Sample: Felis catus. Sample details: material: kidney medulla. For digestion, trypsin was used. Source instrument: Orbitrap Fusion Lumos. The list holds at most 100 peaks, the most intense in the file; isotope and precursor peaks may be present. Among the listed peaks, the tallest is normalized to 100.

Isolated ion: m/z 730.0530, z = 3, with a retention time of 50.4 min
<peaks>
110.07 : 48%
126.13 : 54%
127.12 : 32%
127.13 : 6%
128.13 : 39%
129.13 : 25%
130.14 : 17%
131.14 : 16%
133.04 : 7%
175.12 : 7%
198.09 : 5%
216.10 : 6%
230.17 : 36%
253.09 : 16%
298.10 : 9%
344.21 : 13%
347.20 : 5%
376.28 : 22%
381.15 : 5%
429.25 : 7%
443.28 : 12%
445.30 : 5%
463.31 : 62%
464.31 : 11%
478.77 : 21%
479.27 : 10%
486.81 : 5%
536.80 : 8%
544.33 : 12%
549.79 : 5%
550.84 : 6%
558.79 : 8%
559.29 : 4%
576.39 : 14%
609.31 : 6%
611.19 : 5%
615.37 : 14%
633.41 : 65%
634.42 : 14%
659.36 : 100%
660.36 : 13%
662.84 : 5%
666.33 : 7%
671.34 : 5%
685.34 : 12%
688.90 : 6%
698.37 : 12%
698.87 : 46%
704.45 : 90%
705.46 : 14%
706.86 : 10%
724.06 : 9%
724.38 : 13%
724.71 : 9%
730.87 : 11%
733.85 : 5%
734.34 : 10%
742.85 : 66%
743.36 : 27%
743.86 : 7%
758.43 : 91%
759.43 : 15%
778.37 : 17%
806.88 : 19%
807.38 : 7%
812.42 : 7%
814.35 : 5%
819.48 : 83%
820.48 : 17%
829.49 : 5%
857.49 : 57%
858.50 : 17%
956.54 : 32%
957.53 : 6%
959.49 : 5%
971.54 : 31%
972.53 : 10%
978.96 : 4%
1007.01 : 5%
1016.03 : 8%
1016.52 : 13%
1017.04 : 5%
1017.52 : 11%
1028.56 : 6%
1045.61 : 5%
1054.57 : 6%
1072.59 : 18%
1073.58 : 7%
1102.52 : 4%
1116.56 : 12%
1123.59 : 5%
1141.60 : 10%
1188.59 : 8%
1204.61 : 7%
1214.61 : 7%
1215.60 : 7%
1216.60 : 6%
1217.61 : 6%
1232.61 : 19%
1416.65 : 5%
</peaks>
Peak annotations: 110.07 (Imm-H) | 126.13 (reporter ion) | 127.12 (reporter ion) | 127.13 (reporter ion) | 128.13 (reporter ion) | 129.13 (reporter ion) | 130.14 (reporter ion) | 131.14 (reporter ion) | 133.04 (Imm-C(cam)) | 198.09 (int. NT-H2O) | 216.10 (int. NT) | 230.17 (whole tag) | 253.09 (int. HD) | 298.10 (int. C(cam)H) | 344.21 (b1) | 376.28 (y1) | 381.15 (int. HDAG) | 443.28 (b2) | 445.30 (y2-H2O) | 463.31 (y2) | 464.31 (y2 isotope) | 478.77 (y7^2+) | 479.27 (y7^2+ isotope) | 544.33 (b3) | 558.79 (y8^2+) | 576.39 (y3) | 609.31 (y9^2+) | 633.41 (y4) | 634.42 (y4 isotope) | 659.36 (b4) | 660.36 (b4 isotope) | 666.33 (y10^2+) | 685.34 (b10^2+) | 704.45 (y5) | 705.46 (y5 isotope) | 706.86 (y11-H2O^2+) | 724.06 (prec-H2O^3+) | 724.38 (prec-NH3^3+) | 724.71 (prec-NH3^3+ isotope) | 733.85 (b11-H2O^2+) | 734.34 (b11-NH3^2+) | 742.85 (b11^2+) | 743.36 (b11^2+ isotope) | 743.86 (b11^2+ 2nd isotope) | 758.43 (b5) | 759.43 (b5 isotope) | 778.37 (b12^2+) | 806.88 (b13^2+) | 807.38 (b13^2+ isotope) | 819.48 (y6) | 820.48 (y6 isotope) | 857.49 (b6) | 858.50 (b6 isotope) | 956.54 (y7) | 957.53 (y7 isotope) | 971.54 (b7) | 972.53 (b7 isotope) | 1054.57 (b8-H2O) | 1072.59 (b8) | 1116.56 (y8) | 1214.61 (b9-H2O) | 1215.60 (b9-NH3) | 1216.60 (b9-NH3 isotope) | 1217.61 (b9-NH3 2nd isotope) | 1232.61 (b9)
First choice: (tmt)-NVTDVVNTC(cam)HDAGISK(tmt) [0.99]
Modified residues: a TMT 6/10/11-plex tag on the N-terminus, carbamidomethylation on C9 and a TMT 6/10/11-plex tag on K16
Chemical formula: C86[13C]8H156N24[15N]2O31S
Monoisotopic mass: 2187.1360 Da
Precursor error: +0.6 ppm
Share of listed intensity explained: 84%
Observed mass: 2187.137 Da